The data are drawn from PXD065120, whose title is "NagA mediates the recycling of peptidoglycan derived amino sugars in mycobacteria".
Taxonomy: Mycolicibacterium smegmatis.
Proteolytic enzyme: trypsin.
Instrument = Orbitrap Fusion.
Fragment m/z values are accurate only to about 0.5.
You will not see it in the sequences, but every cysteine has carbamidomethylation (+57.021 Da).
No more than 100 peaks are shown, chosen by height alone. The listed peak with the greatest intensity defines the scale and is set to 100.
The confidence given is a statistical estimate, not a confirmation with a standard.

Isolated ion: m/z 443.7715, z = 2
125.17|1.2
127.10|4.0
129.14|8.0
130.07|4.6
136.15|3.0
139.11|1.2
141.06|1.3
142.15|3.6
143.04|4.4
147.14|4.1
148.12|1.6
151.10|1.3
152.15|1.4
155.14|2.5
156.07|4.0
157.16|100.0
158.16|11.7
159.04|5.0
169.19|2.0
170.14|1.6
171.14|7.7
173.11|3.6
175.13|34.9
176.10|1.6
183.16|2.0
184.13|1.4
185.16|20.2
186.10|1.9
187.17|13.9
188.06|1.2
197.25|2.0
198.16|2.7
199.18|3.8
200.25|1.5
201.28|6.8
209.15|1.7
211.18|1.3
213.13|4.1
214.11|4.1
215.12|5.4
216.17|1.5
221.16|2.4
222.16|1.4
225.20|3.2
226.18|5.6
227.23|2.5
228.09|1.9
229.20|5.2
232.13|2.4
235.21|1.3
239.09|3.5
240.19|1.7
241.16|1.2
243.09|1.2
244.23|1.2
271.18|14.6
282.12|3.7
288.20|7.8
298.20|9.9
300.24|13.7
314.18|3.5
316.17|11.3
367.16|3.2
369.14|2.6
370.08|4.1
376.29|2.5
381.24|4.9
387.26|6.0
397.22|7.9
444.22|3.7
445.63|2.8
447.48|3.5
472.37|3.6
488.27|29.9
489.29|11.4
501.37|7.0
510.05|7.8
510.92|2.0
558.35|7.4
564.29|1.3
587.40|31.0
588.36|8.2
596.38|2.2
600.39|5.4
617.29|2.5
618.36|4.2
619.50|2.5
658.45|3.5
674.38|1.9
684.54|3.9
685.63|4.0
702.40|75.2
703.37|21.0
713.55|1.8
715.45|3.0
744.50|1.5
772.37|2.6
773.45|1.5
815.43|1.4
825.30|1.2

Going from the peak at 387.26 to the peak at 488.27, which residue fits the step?
Gap of 101.01 observed, consistent with residue mass 101.05 for threonine (T).

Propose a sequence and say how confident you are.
{"AIDVTVLR": "99%"}

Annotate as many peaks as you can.
157.16 a2, 175.13 y1, 185.16 b2, 271.18 y2-NH3, 282.12 b3-H2O, 288.20 y2, 300.24 b3, 381.24 b4-H2O, 387.26 y3, 488.27 y4, 489.29 y4 13C, 587.40 y5, 588.36 y5 13C, 702.40 y6, 703.37 y6 13C

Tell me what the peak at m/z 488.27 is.
At m/z 488.27 the ion is y4, which denotes the last 4 residues (TVLR), charge 1+.

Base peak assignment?
m/z 157.16, ion a2, the first 2 residues (AI), charge 1+, minus CO.

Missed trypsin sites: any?
No.

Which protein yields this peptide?
Thymidylate synthase (MSMEG_2744, A0QVY9), residues 2 to 9.